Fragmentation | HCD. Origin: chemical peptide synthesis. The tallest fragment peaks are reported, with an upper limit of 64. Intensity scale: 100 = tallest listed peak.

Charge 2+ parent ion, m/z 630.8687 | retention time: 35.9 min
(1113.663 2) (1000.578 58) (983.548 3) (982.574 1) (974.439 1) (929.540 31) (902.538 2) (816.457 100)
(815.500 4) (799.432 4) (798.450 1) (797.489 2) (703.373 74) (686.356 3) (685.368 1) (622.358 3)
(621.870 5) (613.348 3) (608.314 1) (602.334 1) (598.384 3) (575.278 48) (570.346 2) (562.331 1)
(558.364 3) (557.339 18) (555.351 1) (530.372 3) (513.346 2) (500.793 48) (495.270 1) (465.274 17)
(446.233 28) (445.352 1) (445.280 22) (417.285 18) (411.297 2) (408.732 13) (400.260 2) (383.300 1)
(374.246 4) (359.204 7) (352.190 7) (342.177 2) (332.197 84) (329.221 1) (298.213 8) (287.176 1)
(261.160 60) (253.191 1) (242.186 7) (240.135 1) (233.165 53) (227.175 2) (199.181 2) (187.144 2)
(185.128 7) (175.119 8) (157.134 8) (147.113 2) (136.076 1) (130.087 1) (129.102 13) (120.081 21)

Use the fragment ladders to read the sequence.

Neutral mass 1259.723 Da (precursor m/z 630.8687, 2+).

From a start of water plus a proton (19.018), the y ions read from the C-terminal end:
y1 175.119: +156.101 = R
y3 359.204: +184.085 = perhaps P + S (order unknown)
y4 446.233: +87.029 = S
y5 575.278: +129.045 = E
y6 703.373: +128.095 = K
y7 816.457: +113.084 = L/I
y8 929.540: +113.083 = L/I
y9 1000.578: +71.038 = A
y10 1113.663: +113.085 = L/I
Beyond the last y ion, up to the whole peptide (MH+): 147.07 = F

Starting from a proton (1.007), the b series reads from the N-terminus:
b2 261.160: +260.153 = perhaps F + L/I (order unknown)
b3 332.197: +71.037 = A
b4 445.280: +113.083 = L/I
b5 558.364: +113.084 = L/I
b7 815.500: +257.136 = perhaps A + W, or E + K, or R + T (order unknown)
b8 902.538: +87.038 = S
From the last b ion up to MH+ less water: 340.18 = a gap, left open

The steps fix FLALLKES{184.085}R, where a mass stands for residues that they leave open. Read L as L or I.

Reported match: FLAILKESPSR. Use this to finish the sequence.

PS accounts for the 184.085 gap (calc. 184.085).
The peptide's calculated mass is 1259.724 Da.

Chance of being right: 0.99
Matched peaks:
  120.08 imm(F)
  157.13 int(LA-CO)
  175.12 y1
  185.13 int(LA)
  199.18 int(IL-CO)
  227.18 int(IL)
  233.17 a2
  242.19 int(LK)
  261.16 b2
  298.21 int(LAI)
  332.20 b3
  342.18 y3-NH3
  352.19 y6^2
  359.20 y3
  408.73 y7^2
  411.30 int(LAIL)
  417.29 a4
  445.28 b4
  446.23 y4
  465.27 y8^2
  500.79 y9^2
  530.37 a5
  557.34 y10^2
  558.36 b5
  575.28 y5
  622.36 precursor-NH3^2
  685.37 y6-H2O
  703.37 y6
  797.49 b7-H2O
  798.45 y7-H2O
  799.43 y7-NH3
  815.50 b7
  816.46 y7
  902.54 b8
  929.54 y8
  983.55 y9-NH3
  1000.58 y9
  1113.66 y10